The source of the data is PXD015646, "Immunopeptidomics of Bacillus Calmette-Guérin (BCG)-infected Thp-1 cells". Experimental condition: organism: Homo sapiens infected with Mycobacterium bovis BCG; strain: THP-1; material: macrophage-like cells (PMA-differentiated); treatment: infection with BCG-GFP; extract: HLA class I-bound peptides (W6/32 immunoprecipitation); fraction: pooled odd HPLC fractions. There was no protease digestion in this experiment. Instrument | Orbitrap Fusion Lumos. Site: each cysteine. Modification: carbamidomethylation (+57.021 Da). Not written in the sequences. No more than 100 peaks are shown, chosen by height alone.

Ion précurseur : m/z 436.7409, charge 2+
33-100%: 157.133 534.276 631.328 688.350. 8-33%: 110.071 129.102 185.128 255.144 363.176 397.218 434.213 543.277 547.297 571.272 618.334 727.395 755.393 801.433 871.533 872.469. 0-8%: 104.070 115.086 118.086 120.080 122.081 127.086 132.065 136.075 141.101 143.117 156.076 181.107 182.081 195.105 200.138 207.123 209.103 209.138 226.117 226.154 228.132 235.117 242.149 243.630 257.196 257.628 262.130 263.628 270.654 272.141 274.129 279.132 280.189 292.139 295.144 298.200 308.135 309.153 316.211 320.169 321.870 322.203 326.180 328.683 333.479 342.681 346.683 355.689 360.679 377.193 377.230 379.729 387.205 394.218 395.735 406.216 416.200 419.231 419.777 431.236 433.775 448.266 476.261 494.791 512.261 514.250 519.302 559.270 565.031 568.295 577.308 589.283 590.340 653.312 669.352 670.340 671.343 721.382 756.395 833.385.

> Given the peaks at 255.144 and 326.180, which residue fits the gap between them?
The peaks are 71.036 apart, matching alanine (A) with residue mass 71.037.

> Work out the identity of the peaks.
688.350  y7
157.133  a2
631.328  y6
534.276  y5
801.433  y8
727.395  a8
872.469  precursor
755.393  b8
110.071  imm. H
185.128  b2
397.218  y4
618.334  b7
363.176  GPHA internal
255.144  y2
547.297  b6
326.180  y3
209.103  HA internal
292.139  GPH internal
242.149  b3
476.261  b5
377.193  PHAA internal
235.117  PH internal
590.340  a7
118.086  y1
514.250  PHAAH internal
519.302  a6
448.266  a5
181.107  HA-28 internal
756.395  b8+i
207.123  PH-28 internal

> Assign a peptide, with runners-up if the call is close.
ALGPHAAHV
Certainty: confident, 99%

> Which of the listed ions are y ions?
y1, y2, y3, y4, y5, y6, y7 and y8.